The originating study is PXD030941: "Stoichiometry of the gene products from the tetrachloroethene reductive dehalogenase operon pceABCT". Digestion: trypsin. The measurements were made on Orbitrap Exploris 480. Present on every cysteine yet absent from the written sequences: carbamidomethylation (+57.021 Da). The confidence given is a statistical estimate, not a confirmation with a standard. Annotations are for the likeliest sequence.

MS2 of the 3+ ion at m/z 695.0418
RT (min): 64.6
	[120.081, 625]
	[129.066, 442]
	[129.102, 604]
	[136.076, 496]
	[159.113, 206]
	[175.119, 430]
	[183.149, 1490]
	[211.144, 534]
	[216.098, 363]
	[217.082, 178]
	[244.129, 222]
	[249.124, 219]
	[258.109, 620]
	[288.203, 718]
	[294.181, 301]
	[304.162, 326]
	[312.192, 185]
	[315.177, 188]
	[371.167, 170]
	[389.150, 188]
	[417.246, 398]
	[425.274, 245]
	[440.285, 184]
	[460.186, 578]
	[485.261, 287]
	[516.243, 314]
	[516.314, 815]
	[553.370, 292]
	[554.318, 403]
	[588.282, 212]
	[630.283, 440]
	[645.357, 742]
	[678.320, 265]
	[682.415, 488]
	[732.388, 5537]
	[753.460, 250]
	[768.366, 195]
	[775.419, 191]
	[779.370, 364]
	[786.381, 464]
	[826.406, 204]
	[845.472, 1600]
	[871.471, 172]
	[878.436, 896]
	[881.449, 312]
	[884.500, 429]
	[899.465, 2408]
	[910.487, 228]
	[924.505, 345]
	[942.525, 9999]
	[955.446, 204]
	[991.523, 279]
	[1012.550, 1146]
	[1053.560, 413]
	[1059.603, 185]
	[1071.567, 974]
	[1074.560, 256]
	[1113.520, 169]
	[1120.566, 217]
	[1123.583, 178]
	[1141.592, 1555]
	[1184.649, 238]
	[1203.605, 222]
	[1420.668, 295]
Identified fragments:
175.119,y1
288.203,y2
417.246,y3
516.314,y4
645.357,y5
732.388,y6
845.472,y7
942.525,y8
1071.567,y9
1184.649,y10
129.066,b2
258.109,b3
389.150,b4
460.186,b5
588.282,b6
786.381,b8
899.465,b9
1012.550,b10
1141.592,b11
1053.560,y9-H2O
768.366,b8-H2O
881.449,b9-H2O
1123.583,b11-H2O
871.471,a9
183.149,internal-PI-CO
211.144,internal-PI
217.082,internal-SE
294.181,internal-PTL-H2O
312.192,internal-PTL
425.274,internal-PTLL
440.285,internal-KPTL
554.318,internal-PTLLE
Assignment: GAEMAKPTLLEPISEVEIR, probability 99%
Modified residues: none
Monoisotopic mass: 2082.1031 Da
Precursor mass error: +0.2 ppm
Share of listed intensity explained: 77%
Precursor neutral mass: 2082.104 Da